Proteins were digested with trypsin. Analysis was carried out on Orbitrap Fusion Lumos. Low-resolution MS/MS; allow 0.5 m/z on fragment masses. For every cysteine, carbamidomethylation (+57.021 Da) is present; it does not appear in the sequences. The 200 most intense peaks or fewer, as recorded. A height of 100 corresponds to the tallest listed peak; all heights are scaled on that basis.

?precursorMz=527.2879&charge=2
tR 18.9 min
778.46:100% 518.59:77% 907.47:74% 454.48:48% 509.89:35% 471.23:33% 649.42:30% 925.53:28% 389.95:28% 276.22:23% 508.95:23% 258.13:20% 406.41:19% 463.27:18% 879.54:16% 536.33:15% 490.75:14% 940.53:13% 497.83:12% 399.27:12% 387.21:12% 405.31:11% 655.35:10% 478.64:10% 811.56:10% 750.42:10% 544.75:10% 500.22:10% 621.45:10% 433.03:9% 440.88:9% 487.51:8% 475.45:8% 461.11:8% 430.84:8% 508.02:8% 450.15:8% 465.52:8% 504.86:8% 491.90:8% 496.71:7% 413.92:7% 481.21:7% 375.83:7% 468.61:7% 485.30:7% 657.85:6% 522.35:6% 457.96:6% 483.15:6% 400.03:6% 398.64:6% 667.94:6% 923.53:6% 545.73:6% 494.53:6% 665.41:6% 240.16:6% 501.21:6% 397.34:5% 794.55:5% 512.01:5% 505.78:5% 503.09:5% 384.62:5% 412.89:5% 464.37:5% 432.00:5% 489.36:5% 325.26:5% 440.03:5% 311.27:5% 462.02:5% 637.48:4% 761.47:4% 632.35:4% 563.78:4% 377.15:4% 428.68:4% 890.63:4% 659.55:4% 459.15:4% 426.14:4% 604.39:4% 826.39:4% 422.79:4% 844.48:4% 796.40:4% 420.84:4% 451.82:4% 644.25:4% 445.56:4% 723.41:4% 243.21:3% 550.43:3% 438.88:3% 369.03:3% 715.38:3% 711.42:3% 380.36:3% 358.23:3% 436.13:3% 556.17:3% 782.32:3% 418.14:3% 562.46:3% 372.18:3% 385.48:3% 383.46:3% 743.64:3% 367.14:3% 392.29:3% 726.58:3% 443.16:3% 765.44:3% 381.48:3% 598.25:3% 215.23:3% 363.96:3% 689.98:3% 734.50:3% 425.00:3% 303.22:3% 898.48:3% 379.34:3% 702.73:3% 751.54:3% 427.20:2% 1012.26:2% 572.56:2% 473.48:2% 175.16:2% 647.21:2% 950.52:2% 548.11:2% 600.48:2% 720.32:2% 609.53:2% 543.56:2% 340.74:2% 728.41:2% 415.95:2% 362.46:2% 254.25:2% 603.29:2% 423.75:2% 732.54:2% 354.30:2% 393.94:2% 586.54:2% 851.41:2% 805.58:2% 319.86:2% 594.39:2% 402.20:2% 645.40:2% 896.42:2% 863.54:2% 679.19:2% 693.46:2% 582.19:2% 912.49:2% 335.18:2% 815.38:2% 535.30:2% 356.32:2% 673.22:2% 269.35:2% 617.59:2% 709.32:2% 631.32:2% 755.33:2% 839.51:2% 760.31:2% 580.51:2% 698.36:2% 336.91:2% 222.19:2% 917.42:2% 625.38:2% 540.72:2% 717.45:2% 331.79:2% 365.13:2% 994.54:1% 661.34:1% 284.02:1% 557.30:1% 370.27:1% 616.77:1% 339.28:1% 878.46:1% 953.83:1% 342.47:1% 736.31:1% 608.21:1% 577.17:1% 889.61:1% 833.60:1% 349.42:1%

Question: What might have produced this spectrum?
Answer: IERHLEEK
Chance of being right: 99%

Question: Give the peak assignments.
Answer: 243.21 -> b2, 258.13 -> y2-H2O, 276.22 -> y2, 387.21 -> y3-H2O, 389.95 -> b6^2+, 399.27 -> b3, 405.31 -> y3, 406.41 -> y6^2+, 454.48 -> b7^2+, 471.23 -> y7^2+, 518.59 -> precursor-H2O^2+, 536.33 -> b4, 621.45 -> a5, 632.35 -> b5-NH3, 649.42 -> b5, 655.35 -> y5, 750.42 -> a6, 761.47 -> b6-NH3, 778.46 -> b6, 811.56 -> y6, 879.54 -> a7, 907.47 -> b7, 940.53 -> y7

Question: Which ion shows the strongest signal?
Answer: The ion at m/z 778.46 is b6, corresponding to the first 6 residues (IERHLE), charge 1+.

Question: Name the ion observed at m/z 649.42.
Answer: The peak at m/z 649.42 is assigned to b5, which represents the first 5 residues (IERHL), charge 1+.

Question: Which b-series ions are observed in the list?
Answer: b2, b3, b4, b5, b6 and b7.